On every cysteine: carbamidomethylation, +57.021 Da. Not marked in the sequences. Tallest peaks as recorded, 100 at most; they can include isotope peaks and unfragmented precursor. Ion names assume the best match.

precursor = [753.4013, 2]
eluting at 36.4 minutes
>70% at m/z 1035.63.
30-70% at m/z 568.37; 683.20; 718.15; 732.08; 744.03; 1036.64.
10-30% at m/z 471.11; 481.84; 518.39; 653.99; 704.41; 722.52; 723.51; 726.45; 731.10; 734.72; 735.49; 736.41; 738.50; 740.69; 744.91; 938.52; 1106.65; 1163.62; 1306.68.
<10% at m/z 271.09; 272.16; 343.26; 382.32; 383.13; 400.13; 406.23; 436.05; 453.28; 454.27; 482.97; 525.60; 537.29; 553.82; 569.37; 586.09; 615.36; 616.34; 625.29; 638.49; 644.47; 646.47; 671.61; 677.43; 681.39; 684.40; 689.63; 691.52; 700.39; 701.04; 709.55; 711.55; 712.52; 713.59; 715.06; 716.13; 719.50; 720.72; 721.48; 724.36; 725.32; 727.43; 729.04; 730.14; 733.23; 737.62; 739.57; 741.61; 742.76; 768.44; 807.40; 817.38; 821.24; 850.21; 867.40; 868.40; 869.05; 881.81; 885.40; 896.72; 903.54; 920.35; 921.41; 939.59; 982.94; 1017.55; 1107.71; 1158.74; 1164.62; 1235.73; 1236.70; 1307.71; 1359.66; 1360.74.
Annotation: b3 (271.09) | y3 (343.26) | b4 (400.13) | b5 (471.11) | y10 2+ (518.39) | y5 (568.37) | y5 isotope (569.37) | y13 2+ (653.99) | y6 (681.39) | y14 2+ (718.15) | y7-NH3 (721.48) | y7 (738.50) | y7 isotope (739.57) | prec-H2O 2+ (744.03) | b8 (768.44) | b9-H2O (807.40) | y9 or b10 (938.52) | y10 (1035.63) | y10 isotope (1036.64) | y11 (1106.65) | y11 isotope (1107.71) | b12 (1163.62) | b12 isotope (1164.62) | y12 (1235.73) | y12 isotope (1236.70) | y13 (1306.68) | y13 isotope (1307.71) | b14 (1359.66) | b14 isotope (1360.74)
Proposed peptide: AQAEAPAEGLPQPVK (confident)
Molecular formula: C66H108N18O22
Theoretical neutral mass: 1504.7886 Da
Backbone bonds with an ion: 10 of 14
Observed mass: 1504.788 Da
Residues the ladder does not order: P6-E8, P11-Q12, P13-V14

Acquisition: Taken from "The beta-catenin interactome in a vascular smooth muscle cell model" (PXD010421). Species: Rattus norvegicus. The sample: strain: A10 (ATCC CRL-1476); material: aortic vascular smooth muscle cells; medium: high glucose DMEM with 10% fetal bovine serum; treatment: anti-beta-catenin antibody pull-down; extract: immunoprecipitate eluate. For digestion, trypsin was used. The mass spectrometer used was LTQ Orbitrap Elite, with CID as the fragmentation method. Fragment masses are of low resolution, good to about 0.5 m/z.